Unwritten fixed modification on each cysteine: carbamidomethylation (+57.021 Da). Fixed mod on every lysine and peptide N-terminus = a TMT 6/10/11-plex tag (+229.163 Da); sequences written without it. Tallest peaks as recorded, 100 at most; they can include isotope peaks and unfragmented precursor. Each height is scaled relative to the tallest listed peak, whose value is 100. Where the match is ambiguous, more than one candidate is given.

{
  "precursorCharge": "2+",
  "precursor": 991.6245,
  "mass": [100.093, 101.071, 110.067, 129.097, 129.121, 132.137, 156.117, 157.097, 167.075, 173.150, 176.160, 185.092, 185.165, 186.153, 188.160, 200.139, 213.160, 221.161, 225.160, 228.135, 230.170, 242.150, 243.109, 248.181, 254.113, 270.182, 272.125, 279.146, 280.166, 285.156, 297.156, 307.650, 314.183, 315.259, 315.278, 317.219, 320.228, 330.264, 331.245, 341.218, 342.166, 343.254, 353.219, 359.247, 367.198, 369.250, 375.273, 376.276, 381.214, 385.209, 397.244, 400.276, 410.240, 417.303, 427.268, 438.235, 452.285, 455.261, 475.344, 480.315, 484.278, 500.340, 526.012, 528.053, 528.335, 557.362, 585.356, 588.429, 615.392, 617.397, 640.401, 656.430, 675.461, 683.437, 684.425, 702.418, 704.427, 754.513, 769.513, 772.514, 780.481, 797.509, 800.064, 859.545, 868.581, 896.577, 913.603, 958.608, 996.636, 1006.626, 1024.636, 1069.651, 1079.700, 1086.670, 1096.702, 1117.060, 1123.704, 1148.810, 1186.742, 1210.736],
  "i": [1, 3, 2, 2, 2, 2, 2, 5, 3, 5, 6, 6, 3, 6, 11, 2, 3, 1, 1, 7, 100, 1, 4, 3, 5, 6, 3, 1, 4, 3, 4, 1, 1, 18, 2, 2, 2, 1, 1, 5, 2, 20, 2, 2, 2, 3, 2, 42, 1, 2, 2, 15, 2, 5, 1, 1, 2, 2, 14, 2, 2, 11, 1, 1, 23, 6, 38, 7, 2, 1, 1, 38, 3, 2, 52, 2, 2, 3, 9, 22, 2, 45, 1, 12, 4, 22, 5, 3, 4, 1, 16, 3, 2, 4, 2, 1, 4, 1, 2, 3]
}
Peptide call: LGQGVLVQVSPSLVK
Est. probability: 99%
Elemental formula: C85[13C]8H162N20[15N]2O24 | Theoretical neutral mass: 1981.2341 Da | Cleavages seen: 14 of 14 | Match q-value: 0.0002 | From protein: Exosome complex component RRP4 (EXOSC2, Q13868) | Taxon: Homo sapiens
Matched peaks: 101.071 immonium Q | 157.097 internal GV | 185.092 internal SP | 185.165 internal VL-CO | 200.139 internal VQ-CO | 213.160 internal VL | 228.135 internal VQ | 230.170 tag ion | 243.109 internal GQG | 254.113 internal SPS-H2O | 270.182 internal GVL | 272.125 internal SPS | 285.156 internal QGV | 315.259 a1 | 341.218 internal LVQ | 343.254 b1 | 359.247 y1-NH3 | 369.250 internal GVLV | 376.276 y1 | 385.209 internal SPSL | 397.244 internal PSLV | 400.276 b2 | 475.344 y2 | 500.340 a3 | 528.335 b3 | 557.362 a4 | 585.356 b4 | 588.429 y3 | 656.430 a5 | 675.461 y4 | 684.425 b5 | 769.513 a6 | 772.514 y5 | 780.481 b6-NH3 | 797.509 b6 | 859.545 y6 | 868.581 a7 | 896.577 b7 | 958.608 y7 | 996.636 a8 | 1006.626 b8-H2O | 1024.636 b8 | 1069.651 y8-NH3 | 1086.670 y8 | 1123.704 b9 | 1210.736 b10

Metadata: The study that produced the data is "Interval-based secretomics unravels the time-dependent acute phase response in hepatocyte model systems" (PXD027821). The origin of the sample is Homo sapiens. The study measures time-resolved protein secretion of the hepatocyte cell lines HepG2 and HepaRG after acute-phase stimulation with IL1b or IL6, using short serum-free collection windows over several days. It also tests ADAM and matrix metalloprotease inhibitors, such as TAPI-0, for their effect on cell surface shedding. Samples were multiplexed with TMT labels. The digestion used trypsin. Instrument | Q Exactive.